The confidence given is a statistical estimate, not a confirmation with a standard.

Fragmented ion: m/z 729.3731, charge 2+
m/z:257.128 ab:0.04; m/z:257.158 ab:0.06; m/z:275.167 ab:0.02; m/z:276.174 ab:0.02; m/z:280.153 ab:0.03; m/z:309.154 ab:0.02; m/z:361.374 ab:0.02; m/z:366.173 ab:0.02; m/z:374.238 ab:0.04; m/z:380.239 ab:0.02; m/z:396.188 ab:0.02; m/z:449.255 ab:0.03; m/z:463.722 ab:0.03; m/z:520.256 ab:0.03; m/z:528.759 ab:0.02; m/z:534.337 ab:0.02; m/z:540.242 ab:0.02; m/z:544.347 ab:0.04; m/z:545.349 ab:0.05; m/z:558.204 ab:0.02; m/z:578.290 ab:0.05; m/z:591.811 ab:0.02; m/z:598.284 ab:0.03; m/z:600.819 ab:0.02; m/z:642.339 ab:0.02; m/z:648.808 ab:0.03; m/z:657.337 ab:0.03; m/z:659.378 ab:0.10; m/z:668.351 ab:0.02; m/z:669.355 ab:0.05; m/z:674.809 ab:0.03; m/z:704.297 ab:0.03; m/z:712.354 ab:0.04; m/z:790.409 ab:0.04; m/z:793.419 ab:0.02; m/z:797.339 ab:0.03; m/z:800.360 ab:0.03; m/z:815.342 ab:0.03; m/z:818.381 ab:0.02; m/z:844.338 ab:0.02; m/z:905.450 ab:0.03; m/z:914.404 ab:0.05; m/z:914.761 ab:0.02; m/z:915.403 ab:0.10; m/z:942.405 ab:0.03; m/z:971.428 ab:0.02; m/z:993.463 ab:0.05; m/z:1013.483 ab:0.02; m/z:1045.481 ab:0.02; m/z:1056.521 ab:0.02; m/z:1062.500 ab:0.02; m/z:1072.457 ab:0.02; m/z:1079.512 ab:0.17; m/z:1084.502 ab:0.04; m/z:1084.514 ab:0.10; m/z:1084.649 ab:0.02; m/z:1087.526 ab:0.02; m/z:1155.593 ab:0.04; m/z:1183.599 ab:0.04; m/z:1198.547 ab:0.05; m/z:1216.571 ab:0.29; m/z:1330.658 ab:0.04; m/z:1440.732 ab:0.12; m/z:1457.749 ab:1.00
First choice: KLHSSDMN(deam)GLVQK
Assignment confidence: 98%
Other contenders: n/a
Calculated monoisotopic mass: 1456.7344 Da
Precursor mass error: -1.9 ppm
Explained intensity: 59%
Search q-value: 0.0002
Source protein: Laminin subunit alpha-4 (LAMA4, Q16363)
Protein positions: 607-619
Order not shown by the fragments: K1-L2, Q12-K13
Peaks accounted for:
- 275.167: y2 +QK
- 374.238: y3 +V
- 544.347: y5 +GL
- 659.378: y6 +N(deam)
- 790.409: y7 +M
- 905.450: y8 +D
- 1079.512: y10 +SS
- 1216.571: y11 +H
- 914.404: b8
- 971.428: b9 +G
- 1084.514: b10 +L
- 1183.599: b11 +V
- 642.339: y6-NH3
- 1198.547: y11-H2O
- 449.255: b4-NH3
- 1056.521: a10
- 1155.593: a11
- 1457.749: parent

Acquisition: The biological material was derived from Homo sapiens. Peptides were produced with trypsin as the protease. These spectra were measured on timsTOF Pro. Where isotope peaks gave a fragment's charge, it was converted to its singly charged m/z.